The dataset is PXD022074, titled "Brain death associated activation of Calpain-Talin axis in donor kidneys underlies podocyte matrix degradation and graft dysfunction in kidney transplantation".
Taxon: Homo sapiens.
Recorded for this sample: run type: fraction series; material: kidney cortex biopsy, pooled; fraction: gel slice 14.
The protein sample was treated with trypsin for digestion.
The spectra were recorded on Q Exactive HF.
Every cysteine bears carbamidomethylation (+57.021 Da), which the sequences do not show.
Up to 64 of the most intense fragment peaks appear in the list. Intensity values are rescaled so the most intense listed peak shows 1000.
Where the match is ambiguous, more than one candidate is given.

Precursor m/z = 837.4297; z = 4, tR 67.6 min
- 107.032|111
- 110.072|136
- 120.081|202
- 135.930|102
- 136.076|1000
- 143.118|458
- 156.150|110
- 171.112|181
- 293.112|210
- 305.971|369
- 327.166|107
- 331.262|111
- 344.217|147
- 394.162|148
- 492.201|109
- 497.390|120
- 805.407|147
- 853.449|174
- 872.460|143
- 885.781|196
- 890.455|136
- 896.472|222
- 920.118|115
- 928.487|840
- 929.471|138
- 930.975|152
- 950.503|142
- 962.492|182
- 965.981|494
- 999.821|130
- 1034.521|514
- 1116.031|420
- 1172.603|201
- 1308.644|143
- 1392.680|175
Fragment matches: y(5)(2+) = 344.217 | y(13)(2+) = 805.407 | y(16)(2+) = 965.981 | y(19)(2+) = 1172.603 | y(21)(3+) = 853.449 | y(22)(3+) = 872.460 | y(24)(3+) = 928.487 | b(2) = 171.112 | a(2) = 143.118 | int(YE) = 293.112 | int(TPAG) = 327.166 | int(YET) = 394.162 | H immonium = 110.072 | F immonium = 120.081 | Y immonium = 136.076
Matches:
* GIYETPAGTILYHAHLDIEAFTMDREVRK [good]
Monoisotopic mass: 3345.6816 Da
Share of listed intensity explained: 55%
Backbone bonds with an ion: 8 of 28
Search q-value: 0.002
Order taken from the database: G1-I2, Y3-T5, P6-A7, T9-I10, L11-H13, A14-L16, D17-D24, R25-K29